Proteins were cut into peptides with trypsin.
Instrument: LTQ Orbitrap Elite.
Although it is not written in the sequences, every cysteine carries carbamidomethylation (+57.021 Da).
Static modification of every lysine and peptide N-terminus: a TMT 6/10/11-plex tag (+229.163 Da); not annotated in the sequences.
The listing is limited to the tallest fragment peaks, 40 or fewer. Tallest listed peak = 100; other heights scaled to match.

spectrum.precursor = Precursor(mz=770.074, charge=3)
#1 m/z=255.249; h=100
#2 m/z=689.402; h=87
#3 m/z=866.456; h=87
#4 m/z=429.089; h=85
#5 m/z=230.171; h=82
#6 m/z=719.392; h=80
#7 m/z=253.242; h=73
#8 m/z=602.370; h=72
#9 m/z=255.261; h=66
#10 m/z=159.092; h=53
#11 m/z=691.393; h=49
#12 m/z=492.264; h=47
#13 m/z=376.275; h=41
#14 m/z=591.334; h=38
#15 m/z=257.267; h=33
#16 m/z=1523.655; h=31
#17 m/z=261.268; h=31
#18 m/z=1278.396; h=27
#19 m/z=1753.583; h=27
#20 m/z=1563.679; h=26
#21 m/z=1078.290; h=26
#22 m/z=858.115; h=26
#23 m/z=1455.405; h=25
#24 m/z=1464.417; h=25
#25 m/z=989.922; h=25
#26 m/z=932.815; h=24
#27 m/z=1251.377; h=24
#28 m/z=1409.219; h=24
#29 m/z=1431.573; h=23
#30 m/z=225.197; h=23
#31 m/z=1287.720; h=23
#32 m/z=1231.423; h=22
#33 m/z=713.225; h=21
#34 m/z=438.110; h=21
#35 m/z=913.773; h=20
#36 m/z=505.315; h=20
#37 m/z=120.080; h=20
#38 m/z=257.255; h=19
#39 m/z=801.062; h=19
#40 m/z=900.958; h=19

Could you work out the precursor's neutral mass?
Neutral mass: 2307.200 Da; formula: (m/z − 1.00728) × 3.

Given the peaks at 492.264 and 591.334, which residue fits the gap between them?
A gap of 99.070 fits valine (V), residue mass 99.068.

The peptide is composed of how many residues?
It contains 15 residues.

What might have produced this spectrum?
FDVQFPENNWISPEK 0.99

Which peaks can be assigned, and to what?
{"imm(F)": 120.080, "imm(W)": 159.092, "tag ion": 230.171, "y1": 376.275, "b2": 492.264, "y2": 505.315, "b3": 591.334, "y3": 602.370, "y4": 689.402, "a4": 691.393, "b4": 719.392, "b5": 866.456}

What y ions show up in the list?
y1, y2, y3 and y4.

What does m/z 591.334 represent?
m/z: 591.334 | Ion: b3 | Description: the first 3 residues (FDV), charge 1+